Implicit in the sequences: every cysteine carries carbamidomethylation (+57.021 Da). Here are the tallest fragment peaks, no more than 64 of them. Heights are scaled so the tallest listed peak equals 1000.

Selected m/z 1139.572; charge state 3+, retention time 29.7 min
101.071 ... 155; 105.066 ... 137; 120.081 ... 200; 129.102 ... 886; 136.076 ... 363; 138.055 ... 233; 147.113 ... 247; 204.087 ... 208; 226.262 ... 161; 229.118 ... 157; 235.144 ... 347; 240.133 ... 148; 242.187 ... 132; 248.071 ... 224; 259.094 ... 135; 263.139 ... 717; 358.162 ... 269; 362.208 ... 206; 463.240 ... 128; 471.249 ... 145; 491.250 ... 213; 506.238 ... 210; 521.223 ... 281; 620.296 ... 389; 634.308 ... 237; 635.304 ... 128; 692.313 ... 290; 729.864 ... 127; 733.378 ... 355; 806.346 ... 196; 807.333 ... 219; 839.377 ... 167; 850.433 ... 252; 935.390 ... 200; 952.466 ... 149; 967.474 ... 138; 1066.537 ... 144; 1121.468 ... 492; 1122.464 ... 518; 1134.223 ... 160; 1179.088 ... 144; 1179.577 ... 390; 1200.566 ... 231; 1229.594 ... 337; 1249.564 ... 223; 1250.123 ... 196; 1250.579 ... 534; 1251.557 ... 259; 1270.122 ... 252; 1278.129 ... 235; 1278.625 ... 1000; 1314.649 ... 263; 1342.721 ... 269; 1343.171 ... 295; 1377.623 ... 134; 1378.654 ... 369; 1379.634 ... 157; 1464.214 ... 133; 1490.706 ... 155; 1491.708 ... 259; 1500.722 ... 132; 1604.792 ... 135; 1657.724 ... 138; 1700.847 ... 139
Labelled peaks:
147.113 y1 +K
506.238 y4 +CAQ
806.346 y7 +NGE
935.390 y8 +E
1121.468 y9 +W
1249.564 y10 +K
1377.623 y11 +Q
1490.706 y12 +L
1179.088 y20^2
1229.594 y21^2 +T
1278.129 y22^2 +P
263.139 b2 +VY
362.208 b3 +V
491.250 b4 +E
620.296 b5 +E
733.378 b6 +L
850.433 b15^2
129.102 y1-H2O
471.249 b8-NH3^2
235.144 a2
358.162 internal VEE
521.223 internal YVEE
101.071 imm Q
136.076 imm Y
1122.464 y9 iso1
1278.625 y22^2 iso1
1491.708 y12 iso1
Possible sequences:
1) VYVEELKPTPEGDLEILLQKWENGECAQK via the M+1 peak (70%)
Measured neutral mass: 3415.694 Da (M+1 peak)

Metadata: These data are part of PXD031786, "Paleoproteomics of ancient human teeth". Source organism: Homo sapiens. Recorded for this sample: material: ancient tooth. Enzyme: trypsin. The mass spectrometer was Orbitrap Exploris 480.